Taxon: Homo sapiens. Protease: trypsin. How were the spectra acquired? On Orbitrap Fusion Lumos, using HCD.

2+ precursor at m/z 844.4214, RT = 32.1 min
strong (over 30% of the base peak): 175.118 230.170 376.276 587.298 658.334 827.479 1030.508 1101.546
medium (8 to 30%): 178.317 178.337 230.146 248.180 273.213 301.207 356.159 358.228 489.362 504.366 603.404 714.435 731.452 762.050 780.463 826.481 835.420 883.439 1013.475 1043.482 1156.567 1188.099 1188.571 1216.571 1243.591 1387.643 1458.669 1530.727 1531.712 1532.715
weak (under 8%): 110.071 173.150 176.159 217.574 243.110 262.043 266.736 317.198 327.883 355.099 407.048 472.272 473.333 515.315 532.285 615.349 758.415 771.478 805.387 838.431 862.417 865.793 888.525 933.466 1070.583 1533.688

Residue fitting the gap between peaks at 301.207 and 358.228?
Observed 57.021, residue mass 57.021, matched to glycine (G).

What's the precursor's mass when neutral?
1686.828 Da, found by subtracting 1.00728 from the m/z and multiplying the difference by 2.

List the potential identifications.
(tmt)-AGNDAPAGC(cam)LSQAAR
Est. probability: 99%
Alternative assignments: -

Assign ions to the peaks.
1101.546 -> y11, 230.170 -> whole tag, 587.298 -> b4, 1030.508 -> y10, 175.118 -> y1, 658.334 -> b5, 835.420 -> precursor-H2O++, 301.207 -> b1, 1387.643 -> y14, 883.439 -> b8, 273.213 -> a1, 358.228 -> b2, 1043.482 -> b9, 1156.567 -> b10, 1216.571 -> y12, 1013.475 -> y10-NH3, 1243.591 -> b11, 862.417 -> y8, 532.285 -> y5, 472.272 -> b3, 933.466 -> y9

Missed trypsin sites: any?
None present.

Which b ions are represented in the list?
b1, b2, b3, b4, b5, b8, b9, b10 and b11.